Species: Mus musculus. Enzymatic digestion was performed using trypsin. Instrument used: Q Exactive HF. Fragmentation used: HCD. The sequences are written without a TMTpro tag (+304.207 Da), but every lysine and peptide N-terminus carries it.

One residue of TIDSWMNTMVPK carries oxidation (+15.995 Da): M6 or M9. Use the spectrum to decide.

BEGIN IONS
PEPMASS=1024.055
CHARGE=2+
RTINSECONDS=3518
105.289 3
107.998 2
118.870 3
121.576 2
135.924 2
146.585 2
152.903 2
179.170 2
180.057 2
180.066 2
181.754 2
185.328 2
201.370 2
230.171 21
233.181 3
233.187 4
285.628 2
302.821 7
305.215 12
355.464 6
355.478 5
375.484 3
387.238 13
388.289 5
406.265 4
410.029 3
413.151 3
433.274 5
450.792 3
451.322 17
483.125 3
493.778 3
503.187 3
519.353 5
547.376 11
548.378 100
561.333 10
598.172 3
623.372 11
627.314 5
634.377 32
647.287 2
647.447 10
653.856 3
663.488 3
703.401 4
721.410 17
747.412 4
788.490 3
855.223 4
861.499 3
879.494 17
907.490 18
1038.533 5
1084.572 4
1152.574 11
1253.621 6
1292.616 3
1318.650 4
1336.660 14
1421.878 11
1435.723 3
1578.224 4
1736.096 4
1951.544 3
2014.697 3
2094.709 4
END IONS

The modification is placed on M9, which gives TIDSWMNTM(+15.99)VPK. With the modification on M9 there is a fit to b6 at 1038.533, b7 at 1152.574 and b8 at 1253.621; with it on M6 there is not.

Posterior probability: 99%
Peak annotations: {"tag ion": 305.215, "b1": 406.265, "y1": 451.322, "b2": 519.353, "y2": 548.378, "b3": 634.377, "y3": 647.447, "b4-H2O": 703.401, "b4": 721.410, "a5": 879.494, "b5": 907.490, "b6": 1038.533, "b7": 1152.574, "b8": 1253.621, "b9-CH4SO": 1336.660, "b10-CH4SO": 1435.723}